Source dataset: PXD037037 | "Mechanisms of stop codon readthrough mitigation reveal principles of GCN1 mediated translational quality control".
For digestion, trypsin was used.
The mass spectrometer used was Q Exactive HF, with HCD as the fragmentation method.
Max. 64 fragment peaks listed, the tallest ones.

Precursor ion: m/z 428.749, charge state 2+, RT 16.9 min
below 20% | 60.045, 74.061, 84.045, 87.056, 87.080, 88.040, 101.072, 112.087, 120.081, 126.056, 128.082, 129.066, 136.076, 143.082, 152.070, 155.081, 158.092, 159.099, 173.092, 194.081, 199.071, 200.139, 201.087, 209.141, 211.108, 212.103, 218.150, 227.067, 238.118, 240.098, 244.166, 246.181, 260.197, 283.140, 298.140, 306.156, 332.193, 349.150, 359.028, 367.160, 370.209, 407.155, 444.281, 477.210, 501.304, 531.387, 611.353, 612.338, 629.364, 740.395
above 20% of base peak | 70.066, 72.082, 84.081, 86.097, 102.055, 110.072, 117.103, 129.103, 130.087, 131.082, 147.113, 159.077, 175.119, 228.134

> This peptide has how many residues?
Peptide length = 8 residues.

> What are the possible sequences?
VQQGPTVK
Confidence: high

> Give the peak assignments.
72.08 [Imm-V], 147.11 [y1], 129.10 [y1-18], 84.08 [Imm-K-17], 130.09 [y1-17], 228.13 [b2], 70.07 [Imm-P], 84.05 [Imm-Q-17], 501.30 [y5], 211.11 [b2-17], 370.21 [y7-18^2+], 612.34 [y6-17], 629.36 [y6], 74.06 [Imm-T], 101.07 [Imm-Q], 740.40 [y7-17], 246.18 [y2], 611.35 [y6-18], 283.14 [QGP internal], 200.14 [a2], 444.28 [y4]

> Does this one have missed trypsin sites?
The peptide contains none.